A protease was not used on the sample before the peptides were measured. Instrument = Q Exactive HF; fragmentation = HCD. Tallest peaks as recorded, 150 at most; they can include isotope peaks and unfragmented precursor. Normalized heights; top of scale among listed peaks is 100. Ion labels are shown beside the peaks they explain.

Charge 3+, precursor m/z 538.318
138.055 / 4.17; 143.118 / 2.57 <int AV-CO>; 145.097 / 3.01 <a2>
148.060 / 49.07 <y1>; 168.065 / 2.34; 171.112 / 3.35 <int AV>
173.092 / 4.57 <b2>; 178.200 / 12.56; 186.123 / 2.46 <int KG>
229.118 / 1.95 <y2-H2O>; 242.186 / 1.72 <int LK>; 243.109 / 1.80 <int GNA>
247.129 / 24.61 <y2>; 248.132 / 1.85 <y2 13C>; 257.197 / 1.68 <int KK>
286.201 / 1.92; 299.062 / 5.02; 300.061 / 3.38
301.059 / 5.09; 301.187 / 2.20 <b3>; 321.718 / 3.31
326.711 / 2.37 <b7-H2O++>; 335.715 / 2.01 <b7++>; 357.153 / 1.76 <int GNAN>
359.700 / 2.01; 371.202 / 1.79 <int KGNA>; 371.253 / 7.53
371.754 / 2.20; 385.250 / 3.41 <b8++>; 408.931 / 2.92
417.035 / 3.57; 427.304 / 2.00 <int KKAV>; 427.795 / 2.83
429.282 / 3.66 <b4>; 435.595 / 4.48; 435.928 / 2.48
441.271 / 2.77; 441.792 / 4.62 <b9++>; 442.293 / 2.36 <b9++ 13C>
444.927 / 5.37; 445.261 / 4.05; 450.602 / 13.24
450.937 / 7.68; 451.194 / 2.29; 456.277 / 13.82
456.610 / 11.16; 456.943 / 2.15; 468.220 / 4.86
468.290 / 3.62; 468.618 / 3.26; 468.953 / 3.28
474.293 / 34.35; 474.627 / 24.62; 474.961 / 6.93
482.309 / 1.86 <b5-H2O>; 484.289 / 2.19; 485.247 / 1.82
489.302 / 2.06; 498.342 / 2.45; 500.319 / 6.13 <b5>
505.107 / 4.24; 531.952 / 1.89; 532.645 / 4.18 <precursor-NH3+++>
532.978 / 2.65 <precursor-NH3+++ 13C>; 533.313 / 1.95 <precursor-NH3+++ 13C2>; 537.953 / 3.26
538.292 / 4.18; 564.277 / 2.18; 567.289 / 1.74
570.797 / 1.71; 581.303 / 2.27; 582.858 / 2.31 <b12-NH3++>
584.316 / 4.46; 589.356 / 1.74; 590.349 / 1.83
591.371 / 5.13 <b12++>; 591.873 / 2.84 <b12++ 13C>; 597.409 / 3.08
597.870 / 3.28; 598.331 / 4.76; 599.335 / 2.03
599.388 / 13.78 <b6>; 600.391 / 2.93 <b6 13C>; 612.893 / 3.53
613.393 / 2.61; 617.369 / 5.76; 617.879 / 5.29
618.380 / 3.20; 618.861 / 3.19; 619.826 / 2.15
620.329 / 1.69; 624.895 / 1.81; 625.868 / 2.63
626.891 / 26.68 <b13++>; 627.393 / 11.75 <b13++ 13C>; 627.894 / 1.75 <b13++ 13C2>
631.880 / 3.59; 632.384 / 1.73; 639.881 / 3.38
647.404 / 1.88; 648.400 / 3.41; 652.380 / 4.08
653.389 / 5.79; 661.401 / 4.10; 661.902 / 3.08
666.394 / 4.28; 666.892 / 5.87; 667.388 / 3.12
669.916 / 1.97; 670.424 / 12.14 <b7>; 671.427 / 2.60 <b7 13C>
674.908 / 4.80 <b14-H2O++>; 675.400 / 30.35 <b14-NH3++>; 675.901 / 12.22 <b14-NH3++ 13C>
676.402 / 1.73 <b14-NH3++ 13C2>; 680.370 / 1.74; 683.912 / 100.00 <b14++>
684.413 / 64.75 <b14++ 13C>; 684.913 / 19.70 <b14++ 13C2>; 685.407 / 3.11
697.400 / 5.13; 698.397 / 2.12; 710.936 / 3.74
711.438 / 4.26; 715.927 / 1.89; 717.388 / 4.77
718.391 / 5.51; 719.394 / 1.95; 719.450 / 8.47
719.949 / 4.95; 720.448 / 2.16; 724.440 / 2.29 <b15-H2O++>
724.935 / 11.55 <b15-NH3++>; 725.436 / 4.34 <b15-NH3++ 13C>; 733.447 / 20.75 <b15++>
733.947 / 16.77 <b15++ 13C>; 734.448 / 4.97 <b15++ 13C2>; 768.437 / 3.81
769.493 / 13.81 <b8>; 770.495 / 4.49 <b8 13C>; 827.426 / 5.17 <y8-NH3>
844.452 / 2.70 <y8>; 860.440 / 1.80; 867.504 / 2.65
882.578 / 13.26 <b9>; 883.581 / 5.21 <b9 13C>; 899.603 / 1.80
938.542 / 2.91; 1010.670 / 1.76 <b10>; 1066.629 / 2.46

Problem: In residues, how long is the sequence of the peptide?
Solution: 16 residues.

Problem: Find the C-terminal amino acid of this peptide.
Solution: Glutamate, written E.

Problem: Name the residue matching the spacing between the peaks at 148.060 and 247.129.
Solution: Between the peaks lies a gap of 99.069, matching valine (V), for which the residue mass is 99.068.

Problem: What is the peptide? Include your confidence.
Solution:
- ATKKAVAVLKGNANVE: 0.99